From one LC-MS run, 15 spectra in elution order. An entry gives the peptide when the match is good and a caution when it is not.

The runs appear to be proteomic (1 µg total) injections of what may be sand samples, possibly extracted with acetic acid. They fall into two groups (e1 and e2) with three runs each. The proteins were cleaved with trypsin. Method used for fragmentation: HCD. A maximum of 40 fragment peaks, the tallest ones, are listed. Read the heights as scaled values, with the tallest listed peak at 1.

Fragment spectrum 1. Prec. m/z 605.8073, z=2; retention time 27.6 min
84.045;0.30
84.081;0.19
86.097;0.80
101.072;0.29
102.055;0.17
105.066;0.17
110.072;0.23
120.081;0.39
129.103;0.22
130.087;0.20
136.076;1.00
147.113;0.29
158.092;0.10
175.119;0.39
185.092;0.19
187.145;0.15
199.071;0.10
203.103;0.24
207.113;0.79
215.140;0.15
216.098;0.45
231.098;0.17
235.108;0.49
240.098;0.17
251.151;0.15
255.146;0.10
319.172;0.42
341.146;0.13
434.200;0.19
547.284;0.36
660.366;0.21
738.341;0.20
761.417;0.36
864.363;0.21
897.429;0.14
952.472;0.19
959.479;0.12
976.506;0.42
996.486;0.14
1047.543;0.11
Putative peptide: YASQTLLDGSR
Probability correct: 99%
Modifications: none
Elemental formula: C51H83N15O19
Mass error: +0.9 ppm
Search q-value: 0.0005
Neutral mass: 1209.600 Da
Annotation: 175.12 -> y1 | 319.17 -> y3 | 434.20 -> y4 | 547.28 -> y5 | 660.37 -> y6 | 761.42 -> y7 | 976.51 -> y9 | 1047.54 -> y10 | 235.11 -> b2 | 158.09 -> y1-NH3 | 959.48 -> y9-NH3 | 207.11 -> a2 | 187.15 -> int. TL-CO | 215.14 -> int. TL | 216.10 -> int. SQ | 84.05 -> immonium Q-NH3 | 86.10 -> immonium L/I | 101.07 -> immonium Q | 136.08 -> immonium Y

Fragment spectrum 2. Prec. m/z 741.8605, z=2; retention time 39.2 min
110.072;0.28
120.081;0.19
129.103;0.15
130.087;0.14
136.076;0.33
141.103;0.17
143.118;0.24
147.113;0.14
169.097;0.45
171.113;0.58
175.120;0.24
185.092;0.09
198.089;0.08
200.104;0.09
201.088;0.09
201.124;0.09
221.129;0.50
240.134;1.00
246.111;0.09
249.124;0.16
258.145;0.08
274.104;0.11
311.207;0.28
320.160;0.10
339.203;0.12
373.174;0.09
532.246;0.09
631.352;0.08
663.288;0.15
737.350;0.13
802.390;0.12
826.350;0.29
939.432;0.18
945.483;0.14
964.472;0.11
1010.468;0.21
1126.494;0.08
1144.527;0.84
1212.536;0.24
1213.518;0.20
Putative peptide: VAVSDALYMNNER at M+1
Probability correct: 99%
Modifications: none
Elemental formula: C62H100N18O22S
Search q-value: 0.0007
Neutral mass: 1481.706 Da (M+1 peak)
Annotation: 175.12 -> y1 | 532.25 -> y4 | 663.29 -> y5 | 826.35 -> y6 | 939.43 -> y7 | 1010.47 -> y8 | 1212.54 -> y10 | 171.11 -> b2 | 339.20 -> b4-H2O | 143.12 -> a2 | 240.13 -> int. AVS-H2O | 258.15 -> int. AVS | 274.10 -> int. SDA | 373.17 -> int. AVSD | 136.08 -> immonium Y

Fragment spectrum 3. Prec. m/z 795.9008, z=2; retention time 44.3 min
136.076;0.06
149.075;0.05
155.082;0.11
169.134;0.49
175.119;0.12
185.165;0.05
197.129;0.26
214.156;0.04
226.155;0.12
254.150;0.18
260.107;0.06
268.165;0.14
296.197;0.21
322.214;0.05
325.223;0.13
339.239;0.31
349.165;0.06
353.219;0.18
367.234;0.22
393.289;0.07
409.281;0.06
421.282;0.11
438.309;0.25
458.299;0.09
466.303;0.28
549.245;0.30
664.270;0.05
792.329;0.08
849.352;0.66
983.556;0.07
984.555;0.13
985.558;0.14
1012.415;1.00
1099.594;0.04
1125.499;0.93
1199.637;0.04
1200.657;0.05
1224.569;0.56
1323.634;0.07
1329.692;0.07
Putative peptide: LGPVVIYGQDAECAR
Probability correct: 99%
Modifications: none
Elemental formula: C69H111N19O22S
Mass error: -0.1 ppm
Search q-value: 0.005
Neutral mass: 1589.787 Da
Annotation: 175.12 -> y1 | 349.17 -> y3 | 549.25 -> y5 | 664.27 -> y6 | 792.33 -> y7 | 849.35 -> y8 | 1012.42 -> y9 | 1125.50 -> y10 | 1224.57 -> y11 | 1323.63 -> y12 | 268.17 -> b3 | 367.23 -> b4 | 466.30 -> b5 | 339.24 -> a4 | 438.31 -> a5 | 155.08 -> int. GP | 169.13 -> int. PV-CO | 197.13 -> int. PV | 254.15 -> int. GPV | 296.20 -> int. PVV | 353.22 -> int. GPVV | 409.28 -> int. PVVI | 136.08 -> immonium Y

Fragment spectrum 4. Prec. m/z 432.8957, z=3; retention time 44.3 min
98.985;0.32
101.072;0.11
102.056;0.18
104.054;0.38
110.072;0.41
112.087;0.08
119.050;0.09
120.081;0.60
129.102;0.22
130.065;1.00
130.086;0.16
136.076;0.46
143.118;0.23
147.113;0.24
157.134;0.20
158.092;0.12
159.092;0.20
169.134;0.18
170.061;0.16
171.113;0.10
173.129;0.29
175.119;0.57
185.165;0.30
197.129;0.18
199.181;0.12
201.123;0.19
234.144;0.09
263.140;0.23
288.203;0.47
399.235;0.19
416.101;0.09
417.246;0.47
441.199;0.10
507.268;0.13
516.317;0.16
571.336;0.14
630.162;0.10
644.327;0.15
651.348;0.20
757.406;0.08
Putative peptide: PDDIVLHFNAR
Probability correct: 85%
Modifications: none
Elemental formula: C58H89N17O17
Mass error: +2.3 ppm
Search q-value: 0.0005
Neutral mass: 1295.665 Da
Annotation: 175.12 -> y1 | 507.27 -> y4 | 644.33 -> y5 | 757.41 -> y6 | 441.20 -> b4 | 158.09 -> y1-NH3 | 110.07 -> immonium H | 112.09 -> immonium R-NH3 | 120.08 -> immonium F

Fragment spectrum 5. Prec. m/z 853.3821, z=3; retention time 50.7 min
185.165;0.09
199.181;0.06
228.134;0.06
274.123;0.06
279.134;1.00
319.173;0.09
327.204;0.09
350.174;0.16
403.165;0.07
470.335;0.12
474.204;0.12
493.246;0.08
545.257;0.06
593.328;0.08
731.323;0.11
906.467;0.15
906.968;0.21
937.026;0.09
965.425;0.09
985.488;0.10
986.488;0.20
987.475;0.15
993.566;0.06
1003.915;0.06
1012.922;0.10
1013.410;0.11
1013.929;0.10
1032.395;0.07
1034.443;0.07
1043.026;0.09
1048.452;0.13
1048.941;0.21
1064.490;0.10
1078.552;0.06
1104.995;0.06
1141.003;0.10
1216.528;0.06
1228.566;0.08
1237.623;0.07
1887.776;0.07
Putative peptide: KTDAEGEFSVYGEEDETHAIAPY
Probability correct: 90%
Modifications: none
Elemental formula: C112H160N26O43
Mass error: +4.4 ppm
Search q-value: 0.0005
Neutral mass: 2557.124 Da
Annotation: 279.13 -> y2 | 350.17 -> y3 | 545.26 -> b5 | 731.32 -> b7 | 965.43 -> b9 | 1064.49 -> b10 | 1887.78 -> b17 | 1012.92 -> b18^2 | 1048.45 -> b19^2 | 1105.00 -> b20^2 | 474.20 -> b9-H2O^2 | 1003.92 -> b18-H2O^2

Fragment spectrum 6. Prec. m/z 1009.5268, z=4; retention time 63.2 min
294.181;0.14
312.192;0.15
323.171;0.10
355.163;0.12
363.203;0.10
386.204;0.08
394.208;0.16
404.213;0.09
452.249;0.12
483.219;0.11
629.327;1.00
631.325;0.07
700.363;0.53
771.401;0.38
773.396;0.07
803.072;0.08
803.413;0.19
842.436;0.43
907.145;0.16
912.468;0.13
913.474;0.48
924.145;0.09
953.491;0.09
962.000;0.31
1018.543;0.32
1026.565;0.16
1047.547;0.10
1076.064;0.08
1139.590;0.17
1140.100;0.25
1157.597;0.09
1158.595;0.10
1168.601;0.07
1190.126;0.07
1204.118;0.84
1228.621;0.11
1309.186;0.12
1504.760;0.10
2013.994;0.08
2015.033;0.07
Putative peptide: APPQPYQAYQQRPQGIVIGGQEPLTSAMLAAAAPQEQK at M+2
Probability correct: 90%
Modifications: none
Elemental formula: C178H282N50O55S
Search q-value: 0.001
Neutral mass: 4034.078 Da (M+2 peak)
Annotation: 404.21 -> y3 | 629.33 -> y5 | 700.36 -> y6 | 771.40 -> y7 | 386.20 -> y7^2 | 842.44 -> y8 | 913.47 -> y9 | 1026.57 -> y10 | 1157.60 -> y11 | 1228.62 -> y12 | 394.21 -> b4 | 912.47 -> b16^2 | 962.00 -> b17^2 | 1018.54 -> b18^2 | 1139.59 -> b21^2 | 1204.12 -> b22^2 | 1309.19 -> b24^2 | 953.49 -> b17-NH3^2 | 294.18 -> int. PLT-H2O | 312.19 -> int. PLT | 323.17 -> int. PPQ | 355.16 -> int. QEP | 483.22 -> int. PQEQ | 1140.10 -> b21^2 isotope | 1158.60 -> y11 isotope

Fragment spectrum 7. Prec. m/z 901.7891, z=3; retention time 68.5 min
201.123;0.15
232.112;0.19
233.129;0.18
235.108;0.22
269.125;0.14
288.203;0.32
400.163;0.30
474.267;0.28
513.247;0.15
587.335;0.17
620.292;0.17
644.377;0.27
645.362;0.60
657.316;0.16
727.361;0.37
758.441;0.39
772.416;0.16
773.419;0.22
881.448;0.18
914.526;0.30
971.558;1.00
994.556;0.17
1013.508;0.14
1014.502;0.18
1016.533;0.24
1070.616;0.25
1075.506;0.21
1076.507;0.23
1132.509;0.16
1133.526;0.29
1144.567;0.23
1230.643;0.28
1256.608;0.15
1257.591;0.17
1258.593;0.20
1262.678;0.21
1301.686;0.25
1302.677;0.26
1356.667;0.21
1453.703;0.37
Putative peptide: FDHLFGPNFGPTAAC[+57.0215]VGGVIGQEAIK at M+1
Probability correct: 90%
Modifications: carbamidomethylation on C15
Elemental formula: C123H184N32O35S
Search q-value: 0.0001
Neutral mass: 2702.345 Da (M+1 peak)
Annotation: 645.36 -> y6 | 758.44 -> y7 | 914.53 -> y9 | 971.56 -> y10 | 1070.62 -> y11 | 1230.64 -> y12 | 1301.69 -> y13 | 400.16 -> b3 | 513.25 -> b4 | 1075.51 -> b9 | 1132.51 -> b10 | 1013.51 -> y21-NH3^2 | 235.11 -> a2 | 269.13 -> int. GPN | 1076.51 -> b9 isotope

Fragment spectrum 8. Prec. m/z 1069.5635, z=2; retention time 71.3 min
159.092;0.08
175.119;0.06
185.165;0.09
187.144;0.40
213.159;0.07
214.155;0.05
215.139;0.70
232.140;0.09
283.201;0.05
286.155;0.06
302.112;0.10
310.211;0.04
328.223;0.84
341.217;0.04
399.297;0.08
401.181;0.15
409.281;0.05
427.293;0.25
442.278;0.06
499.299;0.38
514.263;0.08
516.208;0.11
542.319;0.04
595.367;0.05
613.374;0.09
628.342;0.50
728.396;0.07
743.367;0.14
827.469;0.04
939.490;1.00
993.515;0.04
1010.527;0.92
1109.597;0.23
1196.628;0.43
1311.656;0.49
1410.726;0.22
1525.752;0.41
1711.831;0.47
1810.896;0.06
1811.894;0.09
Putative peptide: TILVWDVDSVAPVDEGPIGR
Probability correct: 99%
Modifications: none
Elemental formula: C96H152N24O31
Mass error: +3.2 ppm
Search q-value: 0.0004
Neutral mass: 2137.112 Da
Annotation: 175.12 -> y1 | 232.14 -> y2 | 442.28 -> y4 | 499.30 -> y5 | 628.34 -> y6 | 743.37 -> y7 | 939.49 -> y9 | 1010.53 -> y10 | 1109.60 -> y11 | 1196.63 -> y12 | 1311.66 -> y13 | 1410.73 -> y14 | 1525.75 -> y15 | 1711.83 -> y16 | 1810.90 -> y17 | 215.14 -> b2 | 328.22 -> b3 | 427.29 -> b4 | 613.37 -> b5 | 728.40 -> b6 | 827.47 -> b7 | 310.21 -> b3-H2O | 409.28 -> b4-H2O | 595.37 -> b5-H2O | 187.14 -> a2 | 399.30 -> a4 | 185.17 -> int. LV-CO | 213.16 -> int. LV | 286.16 -> int. VW | 302.11 -> int. WD | 401.18 -> int. VWD | 514.26 -> int. LVWD | 516.21 -> int. WDVD | 159.09 -> immonium W | 1811.89 -> y17 isotope

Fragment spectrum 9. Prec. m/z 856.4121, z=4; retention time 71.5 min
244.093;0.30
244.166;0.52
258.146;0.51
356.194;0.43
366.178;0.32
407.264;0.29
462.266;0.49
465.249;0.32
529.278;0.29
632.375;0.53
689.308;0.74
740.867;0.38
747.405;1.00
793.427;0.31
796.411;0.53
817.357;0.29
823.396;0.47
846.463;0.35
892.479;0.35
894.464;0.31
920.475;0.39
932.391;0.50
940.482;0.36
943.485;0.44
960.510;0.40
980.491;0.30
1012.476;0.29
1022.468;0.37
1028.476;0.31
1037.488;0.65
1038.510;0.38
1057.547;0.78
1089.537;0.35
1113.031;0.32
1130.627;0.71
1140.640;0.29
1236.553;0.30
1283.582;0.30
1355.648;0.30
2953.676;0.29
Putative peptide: SGIFPTGYPNAELPPLVSTNSFAQDQGNC[+57.0215]NPK at M+2
Probability correct: 55%
Other candidates: SGIFPTGYPN[+0.9840]AELPPLVSTNSFAQDQGNC[+57.0215]NPK at M+1, probability 5%
The extra dalton could be deamidation or an isotope peak.
Neutral mass: 3421.619 Da (M+2 peak)
Annotation, taking the likeliest candidate: 244.17 -> y2 | 689.31 -> y6 | 817.36 -> y7 | 932.39 -> y8 | 1037.49 -> y19^2 | 258.15 -> b3 | 823.40 -> b8 | 1028.48 -> y19-H2O^2 | 407.26 -> int. PPLV

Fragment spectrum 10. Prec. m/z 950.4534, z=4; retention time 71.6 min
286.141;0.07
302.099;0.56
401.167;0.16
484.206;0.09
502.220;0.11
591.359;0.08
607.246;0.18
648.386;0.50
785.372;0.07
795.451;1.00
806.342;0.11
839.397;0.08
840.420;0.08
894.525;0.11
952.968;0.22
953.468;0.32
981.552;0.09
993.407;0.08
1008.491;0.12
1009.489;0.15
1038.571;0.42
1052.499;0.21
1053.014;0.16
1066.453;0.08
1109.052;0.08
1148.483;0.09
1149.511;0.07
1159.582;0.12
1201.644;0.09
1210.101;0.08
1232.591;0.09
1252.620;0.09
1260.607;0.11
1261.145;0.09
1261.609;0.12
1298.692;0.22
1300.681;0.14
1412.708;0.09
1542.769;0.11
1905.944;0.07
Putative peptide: DGEVTMNSTNVETTTIAQPEHENPYGSVFGGFLVR at M+2
Probability correct: 98%
Modifications: none
Elemental formula: C164H250N44O58S
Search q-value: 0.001
Neutral mass: 3797.784 Da (M+2 peak)
Annotation: 591.36 -> y5 | 648.39 -> y6 | 795.45 -> y7 | 894.53 -> y8 | 981.55 -> y9 | 1038.57 -> y10 | 1201.64 -> y11 | 1298.69 -> y12 | 1412.71 -> y13 | 952.97 -> y17^2 | 1052.50 -> y19^2 | 1109.05 -> y20^2 | 1159.58 -> y21^2 | 1210.10 -> y22^2 | 1260.61 -> y23^2 | 302.10 -> b3 | 401.17 -> b4 | 502.22 -> b5 | 1148.48 -> b11 | 1008.49 -> y18-NH3^2 | 484.21 -> b5-H2O | 286.14 -> int. GEV | 607.25 -> int. PEHEN | 953.47 -> y17^2 isotope

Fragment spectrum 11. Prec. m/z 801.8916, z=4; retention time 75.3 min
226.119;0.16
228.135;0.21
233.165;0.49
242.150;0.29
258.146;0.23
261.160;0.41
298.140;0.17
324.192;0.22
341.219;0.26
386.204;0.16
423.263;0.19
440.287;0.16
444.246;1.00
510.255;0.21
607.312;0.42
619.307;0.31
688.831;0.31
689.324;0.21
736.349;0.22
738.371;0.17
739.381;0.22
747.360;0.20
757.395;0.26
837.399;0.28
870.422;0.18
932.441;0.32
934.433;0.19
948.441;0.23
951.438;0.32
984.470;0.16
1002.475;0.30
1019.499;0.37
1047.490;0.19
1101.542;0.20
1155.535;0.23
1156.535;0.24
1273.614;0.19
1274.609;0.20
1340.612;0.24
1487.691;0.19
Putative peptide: LFASDTANQAATNAVQIFGGAGFNTEYPAEK at M+1
Probability correct: 90%
Modifications: none
Elemental formula: C142H211N37O48
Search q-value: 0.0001
Neutral mass: 3203.537 Da (M+1 peak)
Annotation: 444.25 -> y4 | 607.31 -> y5 | 736.35 -> y6 | 837.40 -> y7 | 951.44 -> y8 | 1155.54 -> y10 | 1340.61 -> y13 | 1487.69 -> y14 | 261.16 -> b2 | 948.44 -> b9 | 1019.50 -> b10 | 258.15 -> y2-H2O | 934.43 -> y8-NH3 | 233.17 -> a2 | 228.14 -> int. VQ | 242.15 -> int. QI | 298.14 -> int. PAE | 341.22 -> int. VQI | 386.20 -> int. TNAV | 1156.54 -> y10 isotope

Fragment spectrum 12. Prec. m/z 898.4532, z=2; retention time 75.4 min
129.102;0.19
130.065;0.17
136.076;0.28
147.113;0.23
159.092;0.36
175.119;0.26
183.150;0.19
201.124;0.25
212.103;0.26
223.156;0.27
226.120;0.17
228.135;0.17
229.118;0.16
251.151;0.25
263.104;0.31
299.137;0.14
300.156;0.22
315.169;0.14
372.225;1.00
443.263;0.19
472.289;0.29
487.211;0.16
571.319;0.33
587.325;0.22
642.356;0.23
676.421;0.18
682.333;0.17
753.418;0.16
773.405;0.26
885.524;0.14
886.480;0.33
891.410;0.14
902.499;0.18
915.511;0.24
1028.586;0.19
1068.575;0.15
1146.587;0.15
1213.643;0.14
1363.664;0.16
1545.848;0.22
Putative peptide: FDLSSVQMIMAGAAPAGK at M+2
Probability correct: 90%
Modifications: none
Elemental formula: C78H128N20O24S2
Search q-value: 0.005
Neutral mass: 1794.892 Da (M+2 peak)
Annotation: 147.11 -> y1 | 372.23 -> y4 | 443.26 -> y5 | 571.32 -> y7 | 642.36 -> y8 | 773.41 -> y9 | 886.48 -> y10 | 263.10 -> b2 | 129.10 -> y1-H2O | 226.12 -> int. PAG | 315.17 -> int. SVQ

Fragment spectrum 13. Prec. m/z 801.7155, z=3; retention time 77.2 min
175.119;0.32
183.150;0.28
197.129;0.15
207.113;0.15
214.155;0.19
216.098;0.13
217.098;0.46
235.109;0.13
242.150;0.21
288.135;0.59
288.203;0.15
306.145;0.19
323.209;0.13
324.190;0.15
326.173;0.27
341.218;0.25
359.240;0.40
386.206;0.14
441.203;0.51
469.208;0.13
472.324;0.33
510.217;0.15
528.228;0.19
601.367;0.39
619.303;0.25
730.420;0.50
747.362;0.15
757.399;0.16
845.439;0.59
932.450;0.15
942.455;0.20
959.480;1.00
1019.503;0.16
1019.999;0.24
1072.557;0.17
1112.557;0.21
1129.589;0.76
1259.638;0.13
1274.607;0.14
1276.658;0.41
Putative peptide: FSAYPIDDSMFGLNDEEIALR
Probability correct: 99%
Modifications: none
Elemental formula: C107H159N25O36S
Mass error: +6.1 ppm
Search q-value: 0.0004
Neutral mass: 2402.125 Da
Annotation: 175.12 -> y1 | 288.20 -> y2 | 359.24 -> y3 | 472.32 -> y4 | 601.37 -> y5 | 845.44 -> y7 | 959.48 -> y8 | 1072.56 -> y9 | 1129.59 -> y10 | 1276.66 -> y11 | 235.11 -> b2 | 306.15 -> b3 | 469.21 -> b4 | 942.46 -> y8-NH3 | 1112.56 -> y10-NH3 | 1259.64 -> y11-NH3 | 217.10 -> b2-H2O | 288.14 -> b3-H2O | 207.11 -> a2 | 326.17 -> int. PID | 528.23 -> int. PIDDS

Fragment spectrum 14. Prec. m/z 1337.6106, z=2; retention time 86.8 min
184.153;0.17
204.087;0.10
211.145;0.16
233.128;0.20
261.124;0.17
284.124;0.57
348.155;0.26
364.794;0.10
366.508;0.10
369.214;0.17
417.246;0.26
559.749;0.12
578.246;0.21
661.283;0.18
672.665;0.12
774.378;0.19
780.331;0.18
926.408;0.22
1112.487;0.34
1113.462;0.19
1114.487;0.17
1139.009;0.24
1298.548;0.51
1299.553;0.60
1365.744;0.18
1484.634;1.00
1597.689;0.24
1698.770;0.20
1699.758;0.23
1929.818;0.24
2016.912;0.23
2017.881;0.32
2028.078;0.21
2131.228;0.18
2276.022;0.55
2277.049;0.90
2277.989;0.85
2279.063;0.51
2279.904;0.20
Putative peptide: GEPIPYSTETIWGEWFSC[+57.0215]DIER at M+2
Probability correct: 90%
Modifications: carbamidomethylation on C18
Elemental formula: C121H170N28O39S
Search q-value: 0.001
Neutral mass: 2673.207 Da (M+2 peak)
Annotation: 417.25 -> y3 | 926.41 -> y7 | 1112.49 -> y8 | 1298.55 -> y10 | 1484.63 -> y11 | 1698.77 -> y13 | 2276.02 -> y18 | 284.12 -> b3 | 348.16 -> int. PYS | 578.25 -> int. PYSTE | 1299.55 -> y10 isotope

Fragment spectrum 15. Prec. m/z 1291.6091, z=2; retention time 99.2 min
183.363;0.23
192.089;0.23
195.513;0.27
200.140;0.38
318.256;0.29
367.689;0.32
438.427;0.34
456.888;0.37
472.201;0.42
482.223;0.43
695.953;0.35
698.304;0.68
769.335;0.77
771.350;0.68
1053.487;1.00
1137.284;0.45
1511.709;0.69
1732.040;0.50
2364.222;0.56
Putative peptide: NIEDVEAWLSELEGQVASEDYGK at M+1
Probability correct: 90%
Modifications: none
Elemental formula: C112H169N27O43
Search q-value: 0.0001
Neutral mass: 2581.204 Da (M+1 peak)
Annotation: 482.22 -> y4 | 698.30 -> y6 | 769.34 -> y7 | 1053.49 -> y10 | 1511.71 -> y14 | 472.20 -> b4 | 771.35 -> b7 | 200.14 -> a2